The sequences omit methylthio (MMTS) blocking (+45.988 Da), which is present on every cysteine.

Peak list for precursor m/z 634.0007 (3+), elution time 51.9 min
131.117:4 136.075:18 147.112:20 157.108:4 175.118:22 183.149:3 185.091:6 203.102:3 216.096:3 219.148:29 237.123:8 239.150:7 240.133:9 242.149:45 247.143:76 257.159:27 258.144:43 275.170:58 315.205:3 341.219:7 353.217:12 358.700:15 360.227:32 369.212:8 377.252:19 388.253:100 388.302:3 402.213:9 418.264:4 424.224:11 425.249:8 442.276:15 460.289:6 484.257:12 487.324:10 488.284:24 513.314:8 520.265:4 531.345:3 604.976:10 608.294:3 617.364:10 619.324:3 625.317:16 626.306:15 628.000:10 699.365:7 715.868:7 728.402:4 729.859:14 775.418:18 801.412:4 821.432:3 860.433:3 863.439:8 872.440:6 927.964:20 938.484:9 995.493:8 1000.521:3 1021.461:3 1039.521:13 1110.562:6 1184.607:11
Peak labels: {"y1": 175.118, "y4": 442.276, "y5": 513.314, "y5^2": 257.159, "y7": 728.402, "y11": 1000.521, "y13": 1184.607, "y17^2": 801.412, "b7^2": 358.700, "b16^2": 729.859, "b19^2": 863.439, "y1-H2O": 157.108, "y4-NH3": 425.249, "b7-NH3": 699.365, "parent-H2O^3": 628.000}
Ranked matches:
- GGR[+28.0313]GGFRPSGSGANTAPLGR (30%)
- GGRGGFR[+28.0313]PSGSGANTAPLGR (5%)
- another sequence or form (65%)
Neutral mass: 1898.980 Da

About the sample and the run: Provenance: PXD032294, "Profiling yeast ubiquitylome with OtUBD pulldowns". The sample material stems from Saccharomyces cerevisiae. Sample details: material: whole cell lysate, affinity pulldown eluate; medium: YPD; time: mid-exponential phase. The peptides result from digestion with trypsin. Source instrument: Q Exactive.